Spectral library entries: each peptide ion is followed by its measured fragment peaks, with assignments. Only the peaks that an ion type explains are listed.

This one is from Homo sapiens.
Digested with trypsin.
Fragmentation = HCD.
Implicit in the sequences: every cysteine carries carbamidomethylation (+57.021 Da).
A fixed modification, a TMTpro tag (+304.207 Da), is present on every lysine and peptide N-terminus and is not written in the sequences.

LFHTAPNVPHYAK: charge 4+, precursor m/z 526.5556
BEGIN PEAKS
(110.071, 1.000) imm(H)
(120.081, 0.148) imm(F)
(136.075, 0.115) imm(Y)
(207.123, 0.086) internal PH-CO
(212.102, 0.215) internal PN
(235.118, 0.158) internal PH
(305.215, 0.095) tag ion
(311.171, 0.081) internal PNV
(351.716, 0.094) b(3)²⁺
(390.304, 0.061) a(1)
(393.235, 0.127) b(4)-H2O²⁺
(402.241, 0.089) b(4)²⁺
(411.743, 0.065) y(4)²⁺
(418.298, 0.290) b(1)
(428.753, 0.092) b(5)-H2O²⁺
(437.757, 0.059) b(5)²⁺
(451.320, 0.322) y(1)
(460.269, 0.043) y(5)²⁺
(522.356, 0.244) y(2)
(534.299, 0.052) b(7)-H2O²⁺
(537.371, 0.065) a(2)
(543.306, 0.109) b(7)²⁺
(543.807, 0.109) b(7)²⁺ isotope
(565.366, 0.354) b(2)
(583.836, 0.039) b(8)-H2O²⁺
(592.841, 0.035) b(8)²⁺
(593.343, 0.046) b(8)²⁺ isotope
(685.419, 0.222) y(3)
(702.424, 0.033) b(3)
(822.479, 0.059) y(4)
(874.505, 0.041) b(5)
(919.529, 0.099) y(5)
END PEAKS
Posterior probability: 0.99

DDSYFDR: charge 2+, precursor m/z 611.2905
BEGIN PEAKS
(112.087, 0.075) imm(R-NH3)
(120.081, 0.261) imm(F)
(136.076, 0.223) imm(Y)
(157.108, 0.023) y(1)-H2O
(158.092, 0.123) y(1)-NH3
(175.119, 1.000) y(1)
(223.108, 0.032) internal SY-CO
(251.103, 0.032) internal SY
(263.103, 0.039) internal FD
(273.119, 0.114) y(2)-NH3
(290.147, 0.051) y(2)
(305.216, 0.082) tag ion
(420.188, 0.090) y(3)-NH3
(420.243, 0.058) b(1)
(437.212, 0.033) y(3)
(535.270, 0.132) b(2)
(600.277, 0.029) y(4)
(604.292, 0.025) b(3)-H2O
(622.302, 0.175) b(3)
(669.300, 0.039) y(5)-H2O
(670.288, 0.023) y(5)-NH3
(687.308, 0.642) y(5)
(757.371, 0.099) a(4)
(785.372, 0.132) b(4)
(802.335, 0.373) y(6)
END PEAKS
Posterior probability: 0.99